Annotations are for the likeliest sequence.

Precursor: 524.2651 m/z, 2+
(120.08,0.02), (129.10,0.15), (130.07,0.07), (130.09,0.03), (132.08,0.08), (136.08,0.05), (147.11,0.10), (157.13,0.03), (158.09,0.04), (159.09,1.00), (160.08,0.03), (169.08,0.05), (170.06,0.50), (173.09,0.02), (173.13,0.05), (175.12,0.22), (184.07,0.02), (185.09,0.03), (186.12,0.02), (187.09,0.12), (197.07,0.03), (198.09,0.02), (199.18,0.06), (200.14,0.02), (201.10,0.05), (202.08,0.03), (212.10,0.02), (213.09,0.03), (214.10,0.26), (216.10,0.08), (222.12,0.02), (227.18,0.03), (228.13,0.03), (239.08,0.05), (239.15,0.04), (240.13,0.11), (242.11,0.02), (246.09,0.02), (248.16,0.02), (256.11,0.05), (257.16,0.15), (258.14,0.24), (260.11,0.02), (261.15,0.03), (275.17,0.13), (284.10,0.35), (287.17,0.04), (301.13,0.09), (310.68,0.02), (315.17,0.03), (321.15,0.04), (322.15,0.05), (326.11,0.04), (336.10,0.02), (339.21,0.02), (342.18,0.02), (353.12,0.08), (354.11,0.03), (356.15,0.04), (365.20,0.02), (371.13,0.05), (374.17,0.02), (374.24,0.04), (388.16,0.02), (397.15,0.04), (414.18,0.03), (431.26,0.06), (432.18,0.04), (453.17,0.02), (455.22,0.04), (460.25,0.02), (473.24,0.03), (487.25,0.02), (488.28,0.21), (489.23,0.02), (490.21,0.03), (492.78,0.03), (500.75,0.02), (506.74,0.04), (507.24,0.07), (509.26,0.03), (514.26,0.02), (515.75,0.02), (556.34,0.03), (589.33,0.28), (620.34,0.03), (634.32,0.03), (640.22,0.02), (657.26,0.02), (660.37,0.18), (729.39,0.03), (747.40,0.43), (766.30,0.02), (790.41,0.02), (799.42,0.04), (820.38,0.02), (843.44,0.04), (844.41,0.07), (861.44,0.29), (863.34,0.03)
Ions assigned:
m/z 159.09: immonium W
m/z 747.40: y8
m/z 284.10: b2-NH3
m/z 861.44: y9
m/z 589.33: y6
m/z 258.14: y2-NH3
m/z 488.28: y5
m/z 660.37: y7
m/z 129.10: y1-H2O
m/z 257.16: y2-H2O
m/z 275.17: y2
m/z 147.11: y1
m/z 301.13: b2
m/z 216.10: internal TGG
m/z 844.41: y9-NH3
m/z 431.26: y4
m/z 371.13: b3-NH3
m/z 374.24: y3
m/z 843.44: y9-H2O
m/z 315.17: internal TGGV
m/z 228.13: internal VQ
m/z 202.08: internal NS
m/z 729.39: y8-H2O
m/z 130.09: y1-NH3
m/z 374.17: internal NSAT
m/z 200.14: internal VQ-CO
m/z 342.18: internal GGVQ
m/z 515.75: precursor-NH3++
m/z 388.16: b3
m/z 173.09: internal AT
m/z 365.20: y8-H2O++
m/z 198.09: internal TGG-H2O
m/z 657.26: b7-NH3
Candidate: WNSATGGVQK (prob. 99%)
PTMs: none; Calculated monoisotopic mass: 1046.5145 Da; Intensity explained: 56%; Bonds covered: 9 of 9; Taxon: Mytilus galloprovincialis; Neutral mass: 1046.516 Da; Order not fixed by the main ion series: none

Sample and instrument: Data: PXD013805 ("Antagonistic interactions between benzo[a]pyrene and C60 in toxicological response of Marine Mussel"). Species sampled: Mytilus galloprovincialis. The sample: material: digestive gland. Proteolysis was carried out with trypsin. MS/MS acquired on LTQ Orbitrap Velos.